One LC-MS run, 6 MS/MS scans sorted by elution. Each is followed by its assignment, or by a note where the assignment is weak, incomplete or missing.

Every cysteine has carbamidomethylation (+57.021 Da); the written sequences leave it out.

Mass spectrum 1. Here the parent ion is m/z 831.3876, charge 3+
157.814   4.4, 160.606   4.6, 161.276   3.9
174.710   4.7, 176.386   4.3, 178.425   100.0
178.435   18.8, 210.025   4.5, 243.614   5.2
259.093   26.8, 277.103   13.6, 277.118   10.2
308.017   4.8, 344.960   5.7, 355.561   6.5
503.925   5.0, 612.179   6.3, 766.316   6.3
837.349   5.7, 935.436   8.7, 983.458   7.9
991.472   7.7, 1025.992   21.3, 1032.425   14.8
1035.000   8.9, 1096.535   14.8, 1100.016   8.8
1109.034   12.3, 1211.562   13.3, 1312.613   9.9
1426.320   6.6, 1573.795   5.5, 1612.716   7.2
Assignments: 259.093 y(2)-18 | 1025.992 b(18)-18^2 | 1096.535 b(9) | 277.103 y(2) | 1211.562 b(10) | 1312.613 b(11) | 1035.000 b(18)^2 | 1100.016 b(19)-17^2 | 983.458 b(8) | 991.472 b(17)^2 | 1612.716 b(14)
Peptide: VIEHIM[Oxidation]EDLDTNADKQLSFEE (highly likely, 85%)
Bond coverage: 8 of 20
From protein: Protein S100-A9 (S100A9, P06702)
Protein positions: 58-78
Taxon: Homo sapiens

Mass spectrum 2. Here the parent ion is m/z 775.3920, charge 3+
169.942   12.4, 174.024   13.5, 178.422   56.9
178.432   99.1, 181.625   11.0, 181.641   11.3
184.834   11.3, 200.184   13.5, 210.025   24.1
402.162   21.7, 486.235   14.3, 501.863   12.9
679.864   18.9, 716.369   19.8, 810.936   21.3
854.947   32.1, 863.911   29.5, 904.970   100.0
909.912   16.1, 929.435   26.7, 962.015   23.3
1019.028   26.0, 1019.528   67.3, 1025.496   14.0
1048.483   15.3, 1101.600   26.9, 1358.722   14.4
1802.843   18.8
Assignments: no assignments
Peptide: no confident match

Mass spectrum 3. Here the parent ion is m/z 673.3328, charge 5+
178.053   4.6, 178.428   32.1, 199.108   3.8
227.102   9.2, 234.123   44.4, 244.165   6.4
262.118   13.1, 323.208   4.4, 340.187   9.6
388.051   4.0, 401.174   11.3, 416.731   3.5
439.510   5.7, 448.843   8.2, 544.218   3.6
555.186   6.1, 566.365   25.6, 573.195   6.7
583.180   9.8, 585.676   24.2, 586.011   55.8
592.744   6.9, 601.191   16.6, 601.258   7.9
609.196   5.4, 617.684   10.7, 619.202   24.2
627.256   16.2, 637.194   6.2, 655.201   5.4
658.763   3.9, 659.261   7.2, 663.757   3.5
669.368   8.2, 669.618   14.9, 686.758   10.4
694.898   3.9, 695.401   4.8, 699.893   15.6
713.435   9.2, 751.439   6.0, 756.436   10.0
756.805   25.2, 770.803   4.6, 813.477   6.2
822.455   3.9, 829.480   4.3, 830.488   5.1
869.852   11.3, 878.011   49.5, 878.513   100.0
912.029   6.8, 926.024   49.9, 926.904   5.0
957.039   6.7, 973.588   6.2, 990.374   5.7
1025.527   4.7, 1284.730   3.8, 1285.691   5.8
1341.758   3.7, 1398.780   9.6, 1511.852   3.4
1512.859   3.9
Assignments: 926.024 y(17)^2 | 566.365 y(5) | 756.805 b(13)^2 | 699.893 y(13)^2 | 869.852 b(15)^2 | 617.684 y(17)^3 | 756.436 y(14)^2 | 340.187 PEL internal | 1398.780 y(13) | 713.435 y(6) | 448.843 b(11)^3 | 592.744 b(10)^2 | 244.165 y(2) | 973.588 y(8) | 990.374 b(8) | 323.208 PPK internal | 1512.859 y(14) isotope | 1284.730 y(11) | 1341.758 y(12) | 544.218 b(9)^2 | 663.757 b(11)-18^2 | 1511.852 y(14)
Peptide: SCDKTHTCPPCPAPELLGGPS[Formyl]VFLFPPKPK (about even, 40%)

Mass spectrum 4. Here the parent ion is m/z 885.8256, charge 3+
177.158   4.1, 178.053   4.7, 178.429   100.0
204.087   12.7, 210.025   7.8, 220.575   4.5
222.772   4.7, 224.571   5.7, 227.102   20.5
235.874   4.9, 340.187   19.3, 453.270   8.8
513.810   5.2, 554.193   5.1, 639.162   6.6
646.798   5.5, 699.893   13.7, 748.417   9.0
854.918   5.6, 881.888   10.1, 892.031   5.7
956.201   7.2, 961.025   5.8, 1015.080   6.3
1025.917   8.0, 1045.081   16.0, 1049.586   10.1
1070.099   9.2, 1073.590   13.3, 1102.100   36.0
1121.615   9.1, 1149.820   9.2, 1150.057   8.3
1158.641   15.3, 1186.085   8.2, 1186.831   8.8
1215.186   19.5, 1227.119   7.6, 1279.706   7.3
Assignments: 1102.100 y(20)^2 | 227.102 b(2) | 1215.186 y(22)^2 | 340.187 b(3) | 1045.081 y(18)^2 | 1158.641 y(21)^2 | 699.893 y(12)^2 | 1073.590 y(19)^2 | 1070.099 y(20)-64^2 | 453.270 b(4) | 1279.706 y(23)^2
Peptide: PELLGGPSVFLFPPKPKDTLM[Oxidation]ISR (more likely than not, 70%); alternatively PELLGGPSVFIFPPKPKDTLM[Oxidation]ISR (less likely, 15%)
The sequence fits with Ile and with Leu.

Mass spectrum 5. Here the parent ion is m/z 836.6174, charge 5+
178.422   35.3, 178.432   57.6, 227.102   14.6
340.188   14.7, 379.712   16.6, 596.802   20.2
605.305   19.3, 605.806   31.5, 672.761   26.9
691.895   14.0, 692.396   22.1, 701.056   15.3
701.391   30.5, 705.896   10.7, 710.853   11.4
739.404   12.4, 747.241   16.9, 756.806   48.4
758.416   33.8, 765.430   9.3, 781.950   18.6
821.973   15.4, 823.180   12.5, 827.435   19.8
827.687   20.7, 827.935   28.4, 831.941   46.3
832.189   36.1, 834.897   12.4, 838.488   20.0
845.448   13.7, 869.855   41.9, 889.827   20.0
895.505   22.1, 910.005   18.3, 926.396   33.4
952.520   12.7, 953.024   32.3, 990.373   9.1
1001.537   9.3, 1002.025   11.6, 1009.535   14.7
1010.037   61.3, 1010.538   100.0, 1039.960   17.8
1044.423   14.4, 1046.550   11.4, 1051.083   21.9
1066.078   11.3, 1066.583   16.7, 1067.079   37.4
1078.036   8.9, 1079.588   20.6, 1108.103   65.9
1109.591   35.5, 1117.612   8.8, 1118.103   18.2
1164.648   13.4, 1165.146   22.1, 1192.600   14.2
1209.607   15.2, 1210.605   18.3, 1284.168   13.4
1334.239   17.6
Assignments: 1108.103 y(20)^2 | 756.806 b(13)^2 | 869.855 b(15)^2 | 926.396 b(16)^2 | 701.391 y(18)^3 isotope | 672.761 b(11)^2 | 692.396 y(12)^2 isotope | 895.505 y(15)^2 | 1165.146 y(21)^2 isotope | 1051.083 y(18)^2 | 1079.588 y(19)^2 | 889.827 y(24)^3 | 1039.960 b(19)^2 | 1334.239 y(24)^2 | 821.973 y(14)^2 | 701.056 y(18)^3 | 340.188 PEL internal | 691.895 y(12)^2 | 1164.648 y(21)^2 | 765.430 y(13)^2 | 990.373 b(8)
Peptide: SCDKTHTCPPCPAPELLGGPS[Formyl]VFLFPPKPKDTLMISR (about even, 40%)

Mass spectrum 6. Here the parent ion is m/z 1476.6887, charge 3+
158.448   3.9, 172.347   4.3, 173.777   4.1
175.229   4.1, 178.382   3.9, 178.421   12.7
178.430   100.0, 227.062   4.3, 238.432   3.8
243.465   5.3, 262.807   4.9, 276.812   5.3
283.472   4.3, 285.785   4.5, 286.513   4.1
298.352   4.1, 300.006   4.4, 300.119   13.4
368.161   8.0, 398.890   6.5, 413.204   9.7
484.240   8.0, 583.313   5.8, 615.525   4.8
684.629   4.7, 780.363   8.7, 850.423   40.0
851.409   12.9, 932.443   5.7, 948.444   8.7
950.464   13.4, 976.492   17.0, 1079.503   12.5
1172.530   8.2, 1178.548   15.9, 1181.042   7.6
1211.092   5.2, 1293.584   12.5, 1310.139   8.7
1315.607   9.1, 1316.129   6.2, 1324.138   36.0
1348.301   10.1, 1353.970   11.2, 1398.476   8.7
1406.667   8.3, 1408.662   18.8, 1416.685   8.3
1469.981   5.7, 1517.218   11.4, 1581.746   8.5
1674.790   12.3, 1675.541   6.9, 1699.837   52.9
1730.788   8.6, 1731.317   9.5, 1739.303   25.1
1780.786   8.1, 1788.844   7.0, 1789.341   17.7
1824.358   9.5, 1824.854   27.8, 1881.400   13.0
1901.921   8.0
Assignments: 1699.837 y(15) | 850.423 y(15)^2 | 1324.138 y(23)^2 | 1824.854 y(32)^2 isotope | 1739.303 y(30)^2 | 1789.341 y(31)^2 isotope | 976.492 y(8) | 1178.548 y(10) | 300.119 PSD internal | 950.464 b(9) | 851.409 b(8) | 1079.503 b(10) | 1293.584 y(11) | 1674.790 y(29)^2 | 1517.218 y(27)^2 | 1353.970 y(36)^3 | 413.204 PSDI internal | 1824.358 y(32)^2 | 780.363 b(7) | 1730.788 y(30)-17^2 | 1581.746 y(28)^2 | 1406.667 y(12) | 1416.685 y(25)^2 | 1780.786 b(16) | 368.161 b(3) | 484.240 PSDIA internal | 1901.921 y(17) | 1788.844 y(31)^2 | 583.313 PSDIAV internal | 932.443 b(9)-18 | 1211.092 y(21)^2
Peptide: GFYPSDIAVEWESNGQPENNYKTTPPVLDSDGSFFLYSR isolated at M+1 (highly likely, 90%)
Bond coverage: 16 of 38
From protein: Immunoglobulin heavy constant gamma 4 (IGHG4, P01861)
Protein positions: 251-289
Taxon: Homo sapiens

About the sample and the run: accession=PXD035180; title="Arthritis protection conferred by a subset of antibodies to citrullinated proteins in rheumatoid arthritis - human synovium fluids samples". Material from Homo sapiens was analysed. Experimental condition: material: synovial fluid, immunoprecipitated; clinical group: rheumatoid arthritis. Digestion was done with trypsin. MS/MS on Orbitrap Fusion Lumos, fragmentation by HCD.